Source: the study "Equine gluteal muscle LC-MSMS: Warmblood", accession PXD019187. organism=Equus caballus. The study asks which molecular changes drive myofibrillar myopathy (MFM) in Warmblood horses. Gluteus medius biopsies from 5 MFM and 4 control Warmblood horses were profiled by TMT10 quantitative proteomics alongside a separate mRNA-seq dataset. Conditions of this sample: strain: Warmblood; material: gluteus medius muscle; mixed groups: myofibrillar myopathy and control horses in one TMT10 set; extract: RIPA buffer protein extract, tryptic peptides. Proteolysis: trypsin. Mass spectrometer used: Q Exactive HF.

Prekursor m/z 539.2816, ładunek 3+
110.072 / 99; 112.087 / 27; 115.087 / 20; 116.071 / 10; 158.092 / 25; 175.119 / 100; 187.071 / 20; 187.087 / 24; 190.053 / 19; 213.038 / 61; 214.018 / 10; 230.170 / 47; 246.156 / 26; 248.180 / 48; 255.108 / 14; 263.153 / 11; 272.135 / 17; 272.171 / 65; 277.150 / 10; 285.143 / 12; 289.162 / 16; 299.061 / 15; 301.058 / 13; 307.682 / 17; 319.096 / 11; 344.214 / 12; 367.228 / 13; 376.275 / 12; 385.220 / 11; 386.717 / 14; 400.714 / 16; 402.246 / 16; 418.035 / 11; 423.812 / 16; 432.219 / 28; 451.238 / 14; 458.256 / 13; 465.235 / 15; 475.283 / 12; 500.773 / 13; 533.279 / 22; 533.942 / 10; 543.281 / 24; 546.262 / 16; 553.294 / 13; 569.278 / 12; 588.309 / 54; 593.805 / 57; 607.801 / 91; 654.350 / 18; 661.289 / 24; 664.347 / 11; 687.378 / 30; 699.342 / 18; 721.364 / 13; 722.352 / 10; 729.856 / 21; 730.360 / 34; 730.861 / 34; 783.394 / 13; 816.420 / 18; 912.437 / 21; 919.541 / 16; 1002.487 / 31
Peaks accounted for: 175.119 (y1); 289.162 (y2); 402.246 (y3); 588.309 (y5); 687.378 (y6); 816.420 (y7); 1002.487 (y9); 344.214 (b2); 458.256 (b3); 307.682 (b4++); 400.714 (b6++); 465.235 (b7++); 543.281 (b9++); 607.801 (b10++); 664.347 (b11++); 721.364 (b12++); 158.092 (y1-NH3); 272.135 (y2-NH3); 385.220 (y3-NH3); 654.350 (b5-NH3); 783.394 (b6-NH3); 912.437 (b7-NH3); 533.279 (p-H2O+++); 112.087 (imm R-NH3); 230.170 (intact tag)
Best hit: (tmt)-GGNRGEEVGELNR [0.99]
Elemental formula: C62[13C]4H111N22[15N]O24
Precursor mass error: -2.9 ppm
Explained intensity: 43%
Bonds covered: 10 of 12
Protein: 2',3'-cyclic-nucleotide 3'-phosphodiesterase (CNP, A0A5F5PLR4)
Protein positions: 388-400
Precursor neutral mass: 1614.823 Da
Stretches of unproven order: G1-G2, G5-E6